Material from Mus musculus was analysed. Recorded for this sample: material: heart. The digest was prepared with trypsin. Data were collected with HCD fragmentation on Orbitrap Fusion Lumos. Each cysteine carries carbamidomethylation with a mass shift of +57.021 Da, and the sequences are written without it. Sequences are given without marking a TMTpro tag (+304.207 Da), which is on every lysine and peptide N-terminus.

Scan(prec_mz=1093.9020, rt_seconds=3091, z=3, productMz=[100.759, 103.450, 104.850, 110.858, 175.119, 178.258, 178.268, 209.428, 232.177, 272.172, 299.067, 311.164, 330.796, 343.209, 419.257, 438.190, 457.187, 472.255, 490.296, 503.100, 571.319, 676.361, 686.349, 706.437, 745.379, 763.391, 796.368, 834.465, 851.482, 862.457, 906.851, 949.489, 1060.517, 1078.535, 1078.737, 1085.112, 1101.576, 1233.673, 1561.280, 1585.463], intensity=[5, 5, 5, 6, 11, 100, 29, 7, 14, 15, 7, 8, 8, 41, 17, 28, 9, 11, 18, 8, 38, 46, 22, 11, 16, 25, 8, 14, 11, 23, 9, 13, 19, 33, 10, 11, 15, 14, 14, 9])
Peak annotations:
mz,ion
175.119,y_1
272.172,y_2
343.209,y_3
472.255,y_4
571.319,y_5
686.349,y_6
1233.673,y_8
1101.576,y_18^2
419.257,b_1
490.296,b_2
676.361,b_4
763.391,b_5
862.457,b_6
949.489,b_7
1078.535,b_8
745.379,b_5-H2O
1060.517,b_8-H2O
834.465,a_6
Proposed peptide: NAADSVSEPSESTGPITVKDDVEAPR
Est. probability: 99%
Alternative assignments: none close
Theoretical neutral mass: 3278.6763 Da
Precursor error: +2.4 ppm
Source protein: Titin (Ttn, A2ASS6)
Location: 27552-27577
Species: Mus musculus
Order not fixed by the main ion series: A3-D4, P9-V18, K19-D20